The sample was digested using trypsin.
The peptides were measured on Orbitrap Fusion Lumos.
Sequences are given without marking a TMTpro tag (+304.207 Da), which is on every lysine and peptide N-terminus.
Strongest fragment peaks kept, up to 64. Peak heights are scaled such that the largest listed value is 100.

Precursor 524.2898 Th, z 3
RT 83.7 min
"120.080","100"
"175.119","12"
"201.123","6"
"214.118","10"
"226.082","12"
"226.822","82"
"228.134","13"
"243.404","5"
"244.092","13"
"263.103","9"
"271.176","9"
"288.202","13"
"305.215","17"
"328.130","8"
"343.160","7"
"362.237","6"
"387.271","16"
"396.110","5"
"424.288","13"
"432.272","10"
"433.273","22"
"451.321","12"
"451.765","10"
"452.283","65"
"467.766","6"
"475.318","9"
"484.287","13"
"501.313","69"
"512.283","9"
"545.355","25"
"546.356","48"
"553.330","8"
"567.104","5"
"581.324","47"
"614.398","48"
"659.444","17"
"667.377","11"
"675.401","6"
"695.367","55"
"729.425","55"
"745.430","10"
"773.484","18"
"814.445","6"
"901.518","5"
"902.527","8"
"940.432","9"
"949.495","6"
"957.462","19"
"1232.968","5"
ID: FENFDINVLR (confidence 0.99)
Mods: only the fixed ones
Theoretical neutral mass: 1569.8476 Da
Measured neutral mass: 1569.848 Da
Peaks accounted for: imm(F) 120.080; y1 175.119; int NV 214.118; int EN-H2O 226.082; int IN 228.134; int EN 244.092; int FD 263.103; y2-NH3 271.176; y2 288.202; intact tag 305.215; int DIN 343.160; y3 387.271; a1 424.288; b1 452.283; y4-NH3 484.287; y4 501.313; a2 553.330; b2 581.324; y5 614.398; a3 667.377; b3 695.367; y6 729.425; b5-NH3 940.432; b5 957.462